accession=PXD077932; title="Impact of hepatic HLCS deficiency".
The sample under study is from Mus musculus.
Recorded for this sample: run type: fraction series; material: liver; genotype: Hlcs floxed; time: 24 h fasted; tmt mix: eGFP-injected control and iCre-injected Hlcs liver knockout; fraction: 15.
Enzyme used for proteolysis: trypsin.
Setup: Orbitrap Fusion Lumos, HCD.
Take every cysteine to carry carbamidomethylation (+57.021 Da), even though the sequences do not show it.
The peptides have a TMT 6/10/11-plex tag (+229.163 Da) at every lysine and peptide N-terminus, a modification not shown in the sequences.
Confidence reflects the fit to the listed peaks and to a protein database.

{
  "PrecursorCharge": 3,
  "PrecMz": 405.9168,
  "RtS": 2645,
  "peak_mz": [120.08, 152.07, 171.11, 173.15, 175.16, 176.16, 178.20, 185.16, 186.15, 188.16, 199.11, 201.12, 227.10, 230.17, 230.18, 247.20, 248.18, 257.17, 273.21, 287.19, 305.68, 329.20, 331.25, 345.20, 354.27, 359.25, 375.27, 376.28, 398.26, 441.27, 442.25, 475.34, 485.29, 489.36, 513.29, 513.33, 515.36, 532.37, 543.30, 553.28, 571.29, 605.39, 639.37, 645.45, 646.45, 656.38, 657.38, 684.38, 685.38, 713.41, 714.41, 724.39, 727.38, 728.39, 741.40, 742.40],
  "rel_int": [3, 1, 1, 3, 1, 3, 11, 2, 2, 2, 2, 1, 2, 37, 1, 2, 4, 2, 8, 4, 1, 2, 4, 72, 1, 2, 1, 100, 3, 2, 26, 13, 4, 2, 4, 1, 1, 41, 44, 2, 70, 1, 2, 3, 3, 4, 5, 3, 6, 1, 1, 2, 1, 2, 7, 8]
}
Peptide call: DPELGVK
Match probability: 99%
Also possible: n/a
Modifications: only the fixed ones | Precursor mass error: +0.8 ppm | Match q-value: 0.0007 | From protein: Elongation factor Tu, mitochondrial (Tufm, Q8BFR5) | Protein's organism: Mus musculus | Precursor neutral mass: 1214.729 Da
Interpreted peaks: y1 = 376.28, y2 = 475.34, y3 = 532.37, y4 = 645.45, b1 = 345.20, b2 = 442.25, b3 = 571.29, b4 = 684.38, b5 = 741.40, y1-17 = 359.25, b3-18 = 553.28, a3 = 543.30, a4 = 656.38, a5 = 713.41, internal-LG = 171.11, internal-PE-28 = 199.11, internal-PE = 227.10, tag ion = 230.17